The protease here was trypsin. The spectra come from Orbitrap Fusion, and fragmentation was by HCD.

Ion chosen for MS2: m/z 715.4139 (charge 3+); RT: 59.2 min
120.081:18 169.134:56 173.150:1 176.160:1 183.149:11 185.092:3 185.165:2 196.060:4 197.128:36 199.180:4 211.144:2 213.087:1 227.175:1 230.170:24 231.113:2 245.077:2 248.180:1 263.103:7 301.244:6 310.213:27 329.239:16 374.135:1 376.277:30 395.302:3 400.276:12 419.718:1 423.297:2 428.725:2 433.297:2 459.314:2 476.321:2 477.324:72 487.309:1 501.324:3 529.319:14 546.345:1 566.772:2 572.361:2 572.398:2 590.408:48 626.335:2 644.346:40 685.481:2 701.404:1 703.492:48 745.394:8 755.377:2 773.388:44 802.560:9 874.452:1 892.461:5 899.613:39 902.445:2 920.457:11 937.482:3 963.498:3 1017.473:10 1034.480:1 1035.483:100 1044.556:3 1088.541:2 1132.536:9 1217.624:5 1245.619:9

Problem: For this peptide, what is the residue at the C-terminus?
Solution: K (lysine).

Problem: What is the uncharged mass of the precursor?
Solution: It is 2143.220 Da, since (m/z − 1.00728) × 3 gives that value.

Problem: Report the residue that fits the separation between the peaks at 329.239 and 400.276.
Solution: The spacing of 71.037 matches alanine (A), whose residue mass is 71.037.

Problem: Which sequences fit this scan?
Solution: (+229.16)-VAEDEFDPIPVLITK(+229.16)
Match probability: 99%

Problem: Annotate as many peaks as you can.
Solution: {"1035.483": "b7", "477.324": "y2", "169.134": "internal PV-CO", "590.408": "y3", "703.492": "y4", "773.388": "b5", "644.346": "b4", "899.613": "y6", "197.128": "internal PV", "376.277": "y1", "310.213": "internal IPV", "230.170": "tag ion", "120.081": "imm(F)", "329.239": "b1", "529.319": "b3", "400.276": "b2", "920.457": "b6", "183.149": "internal PI-CO", "1017.473": "b7-H2O", "1245.619": "b9", "1132.536": "b8", "802.560": "y5", "745.394": "a5", "263.103": "internal FD", "301.244": "a1", "1217.624": "a9", "892.461": "a6", "199.180": "internal LI-CO", "501.324": "a3", "185.092": "internal DP-CO", "423.297": "internal IPVL", "626.335": "b4-H2O", "755.377": "b5-H2O", "245.077": "internal ED", "459.314": "y2-H2O", "211.144": "internal PI", "572.398": "y3-H2O", "902.445": "b6-H2O", "685.481": "y4-H2O", "227.175": "internal LI", "213.087": "internal DP"}

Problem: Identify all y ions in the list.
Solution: y1, y2, y3, y4, y5 and y6.